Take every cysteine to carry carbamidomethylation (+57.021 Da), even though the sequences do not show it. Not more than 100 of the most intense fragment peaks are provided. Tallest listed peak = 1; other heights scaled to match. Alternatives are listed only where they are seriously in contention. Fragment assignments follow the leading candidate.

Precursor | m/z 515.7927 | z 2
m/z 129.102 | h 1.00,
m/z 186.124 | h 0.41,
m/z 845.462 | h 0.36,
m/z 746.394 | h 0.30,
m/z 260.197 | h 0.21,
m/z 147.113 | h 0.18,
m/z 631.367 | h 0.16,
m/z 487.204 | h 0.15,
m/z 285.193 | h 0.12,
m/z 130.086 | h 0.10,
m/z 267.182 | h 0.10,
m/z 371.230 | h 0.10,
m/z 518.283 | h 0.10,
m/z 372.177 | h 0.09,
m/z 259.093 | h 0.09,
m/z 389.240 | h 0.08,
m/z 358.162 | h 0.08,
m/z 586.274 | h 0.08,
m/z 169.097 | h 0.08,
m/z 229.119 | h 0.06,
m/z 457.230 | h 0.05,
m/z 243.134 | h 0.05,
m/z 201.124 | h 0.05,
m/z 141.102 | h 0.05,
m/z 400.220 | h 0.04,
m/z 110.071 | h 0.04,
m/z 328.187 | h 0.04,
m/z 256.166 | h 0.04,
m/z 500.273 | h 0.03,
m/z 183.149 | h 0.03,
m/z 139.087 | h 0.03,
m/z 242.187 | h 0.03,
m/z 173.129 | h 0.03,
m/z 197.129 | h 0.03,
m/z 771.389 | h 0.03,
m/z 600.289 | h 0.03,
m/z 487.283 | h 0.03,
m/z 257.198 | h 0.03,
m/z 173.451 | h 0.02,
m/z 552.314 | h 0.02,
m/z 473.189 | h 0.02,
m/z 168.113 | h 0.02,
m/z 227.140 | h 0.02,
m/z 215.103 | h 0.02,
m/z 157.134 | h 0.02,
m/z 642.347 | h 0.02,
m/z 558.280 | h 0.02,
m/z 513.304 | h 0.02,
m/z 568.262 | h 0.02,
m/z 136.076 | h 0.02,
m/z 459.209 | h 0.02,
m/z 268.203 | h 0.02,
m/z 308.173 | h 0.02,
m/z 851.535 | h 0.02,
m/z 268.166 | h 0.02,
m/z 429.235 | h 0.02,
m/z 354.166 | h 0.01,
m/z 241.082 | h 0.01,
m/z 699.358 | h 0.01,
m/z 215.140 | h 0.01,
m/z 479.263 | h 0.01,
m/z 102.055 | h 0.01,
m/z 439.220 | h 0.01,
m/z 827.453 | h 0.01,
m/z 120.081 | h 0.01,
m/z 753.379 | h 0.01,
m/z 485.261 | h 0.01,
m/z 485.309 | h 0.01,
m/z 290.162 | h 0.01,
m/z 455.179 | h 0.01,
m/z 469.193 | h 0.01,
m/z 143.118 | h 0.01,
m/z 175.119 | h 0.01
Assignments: 147.113 [y1] | 260.197 [y2] | 389.240 [y3] | 518.283 [y4] | 631.367 [y5] | 746.394 [y6] | 845.462 [y7] | 487.283 [y8^2] | 186.124 [b2] | 285.193 [b3] | 400.220 [b4] | 513.304 [b5] | 642.347 [b6] | 771.389 [b7] | 129.102 [y1-H2O] | 130.086 [y1-NH3] | 242.187 [y2-H2O] | 371.230 [y3-H2O] | 500.273 [y4-H2O] | 827.453 [y7-H2O] | 168.113 [b2-H2O] | 169.097 [b2-NH3] | 267.182 [b3-H2O] | 268.166 [b3-NH3] | 753.379 [b7-H2O] | 257.198 [a3] | 485.309 [a5] | 201.124 [int(DI-CO)] | 215.103 [int(VD)] | 215.140 [int(IE-CO)] | 229.119 [int(DI)] | 241.082 [int(EE-H2O)] | 243.134 [int(IE)] | 259.093 [int(EE)] | 328.187 [int(VDI)] | 354.166 [int(IEE-H2O)] | 358.162 [int(DIE)] | 372.177 [int(IEE)] | 457.230 [int(VDIE)] | 485.261 [int(IEEL)] | 487.204 [int(DIEE)] | 102.055 [imm. E]
Match: GKVDIEELK, 0.99
Theoretical neutral mass: 1029.5706 Da
Precursor mass error: +0.2 ppm
Share of listed intensity explained: 86%
Bonds covered: 8 of 8
Protein match: DNA gyrase subunit A (gyrA, D5RE79)
Position in protein: 240-248
Measured neutral mass: 1029.571 Da

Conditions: The sample was prepared from Fusobacterium nucleatum subsp. nucleatum ATCC 23726. Sample conditions: strain: ATCC 23726; material: cells; genome: NZ_CP028109.1. Peptides were generated by digestion with trypsin. The instrument was Orbitrap Fusion, and the fragmentation method was HCD.